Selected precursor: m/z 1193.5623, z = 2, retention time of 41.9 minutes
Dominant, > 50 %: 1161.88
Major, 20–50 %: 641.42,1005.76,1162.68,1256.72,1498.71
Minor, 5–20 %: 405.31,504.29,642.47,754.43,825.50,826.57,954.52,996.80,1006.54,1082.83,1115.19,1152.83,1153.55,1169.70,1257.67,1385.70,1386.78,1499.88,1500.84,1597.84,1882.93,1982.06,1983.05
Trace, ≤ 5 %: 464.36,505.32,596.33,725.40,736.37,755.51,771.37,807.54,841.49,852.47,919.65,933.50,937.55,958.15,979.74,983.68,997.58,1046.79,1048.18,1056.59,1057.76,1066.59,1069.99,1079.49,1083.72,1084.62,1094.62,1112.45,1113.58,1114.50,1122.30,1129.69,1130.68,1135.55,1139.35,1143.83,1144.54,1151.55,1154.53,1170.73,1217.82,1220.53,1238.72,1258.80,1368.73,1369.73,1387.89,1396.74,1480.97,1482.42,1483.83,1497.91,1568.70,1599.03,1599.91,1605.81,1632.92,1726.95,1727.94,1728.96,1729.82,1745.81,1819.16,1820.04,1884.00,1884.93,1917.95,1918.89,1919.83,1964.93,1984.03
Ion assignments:
405.31  y3
504.29  y4
505.32  y4 M+1
641.42  y5
642.47  y5 M+1
754.43  y6
755.51  y6 M+1
771.37  b8-H2O
807.54  y7-H2O
825.50  y7
826.57  y7 M+1
937.55  y8-NH3
954.52  y8
996.80  y18-H2O++
1005.76  y18++
1112.45  b11-H2O
1130.68  b11
1151.55  y10-H2O
1169.70  y10
1170.73  y10 M+1
1256.72  y11
1257.67  y11 M+1
1368.73  y12-NH3
1369.73  y12-NH3 M+1
1385.70  y12
1386.78  y12 M+1
1498.71  y13
1499.88  y13 M+1
1597.84  y14
1599.03  y14 M+1
1726.95  y15
1727.94  b17-H2O
1728.96  b17-H2O M+1
1745.81  b17
1882.93  b18
1884.00  b18 M+1
1964.93  b19-NH3
1982.06  b19
1983.05  b19 M+1
Best candidate: GTAM(+15.99)PGEEVLESSQEALHVTER
Probability: 0.99
Molecular formula: C98H160N28O39S | Calculated monoisotopic mass: 2385.1118 Da | Share of listed intensity explained: 50% | Protein's organism: Homo sapiens

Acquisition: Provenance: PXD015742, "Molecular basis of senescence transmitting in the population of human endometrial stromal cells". Sample species: Homo sapiens. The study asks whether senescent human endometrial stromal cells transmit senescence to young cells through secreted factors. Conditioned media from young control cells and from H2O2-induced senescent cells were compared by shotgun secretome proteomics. Conditions of this sample: strain: endometrial stromal cells from menstrual blood; material: conditioned medium (secretome); treatment: sublethal H2O2 oxidative stress (senescent); time: 7 days after oxidative stress; medium: serum-free DMEM/F12, 16 h conditioning. Protease used: trypsin. Acquisition was done on LTQ Orbitrap Velos. Fragments were measured at unit resolution, so match them within 0.5 m/z.